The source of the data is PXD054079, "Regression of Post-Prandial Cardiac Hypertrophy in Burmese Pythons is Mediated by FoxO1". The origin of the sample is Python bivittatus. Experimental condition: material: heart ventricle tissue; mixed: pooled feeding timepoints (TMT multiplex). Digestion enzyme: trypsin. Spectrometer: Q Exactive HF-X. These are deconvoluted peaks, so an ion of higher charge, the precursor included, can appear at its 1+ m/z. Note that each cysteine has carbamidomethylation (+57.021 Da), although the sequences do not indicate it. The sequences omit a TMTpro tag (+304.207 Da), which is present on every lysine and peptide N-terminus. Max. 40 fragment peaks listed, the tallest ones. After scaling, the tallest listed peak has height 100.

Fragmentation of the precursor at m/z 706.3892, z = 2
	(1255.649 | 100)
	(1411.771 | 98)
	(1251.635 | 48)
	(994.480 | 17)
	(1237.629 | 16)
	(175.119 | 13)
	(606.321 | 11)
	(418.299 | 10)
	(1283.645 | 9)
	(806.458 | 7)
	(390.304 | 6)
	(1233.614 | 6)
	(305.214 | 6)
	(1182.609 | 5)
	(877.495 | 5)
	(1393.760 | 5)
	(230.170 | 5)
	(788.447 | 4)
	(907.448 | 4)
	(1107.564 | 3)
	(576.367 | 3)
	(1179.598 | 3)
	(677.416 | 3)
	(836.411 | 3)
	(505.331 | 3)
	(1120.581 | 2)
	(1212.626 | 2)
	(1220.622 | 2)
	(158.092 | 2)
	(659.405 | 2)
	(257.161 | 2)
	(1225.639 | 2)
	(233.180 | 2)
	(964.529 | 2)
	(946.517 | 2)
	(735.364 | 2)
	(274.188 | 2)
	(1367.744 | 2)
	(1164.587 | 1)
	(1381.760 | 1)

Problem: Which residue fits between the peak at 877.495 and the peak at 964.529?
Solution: A residue mass of 87.032, that of serine (S), matches the observed gap of 87.034.

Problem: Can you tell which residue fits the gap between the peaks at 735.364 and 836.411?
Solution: The gap comes to 101.047. The residue that fits is threonine (T), residue mass 101.048.

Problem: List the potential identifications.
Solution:
  ISATEASSSVR (high)

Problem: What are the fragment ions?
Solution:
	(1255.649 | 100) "?"
	(1411.771 | 98) "precursor"
	(1251.635 | 48) "?"
	(994.480 | 17) "y10"
	(1237.629 | 16) "?"
	(175.119 | 13) "y1"
	(606.321 | 11) "y6"
	(418.299 | 10) "b1"
	(1283.645 | 9) "?"
	(806.458 | 7) "b5"
	(390.304 | 6) "a1"
	(1233.614 | 6) "?"
	(305.214 | 6) "whole tag"
	(1182.609 | 5) "?"
	(877.495 | 5) "b6"
	(1393.760 | 5) "?"
	(230.170 | 5) "?"
	(788.447 | 4) "b5-18"
	(907.448 | 4) "y9"
	(1107.564 | 3) "?"
	(576.367 | 3) "b3"
	(1179.598 | 3) "?"
	(677.416 | 3) "b4"
	(836.411 | 3) "y8"
	(505.331 | 3) "b2"
	(1120.581 | 2) "b9-18"
	(1212.626 | 2) "?"
	(1220.622 | 2) "?"
	(158.092 | 2) "y1-17"
	(659.405 | 2) "b4-18"
	(257.161 | 2) "y2-17"
	(1225.639 | 2) "?"
	(233.180 | 2) "?"
	(964.529 | 2) "b7"
	(946.517 | 2) "b7-18"
	(735.364 | 2) "y7"
	(274.188 | 2) "y2"
	(1367.744 | 2) "?"
	(1164.587 | 1) "?"
	(1381.760 | 1) "?"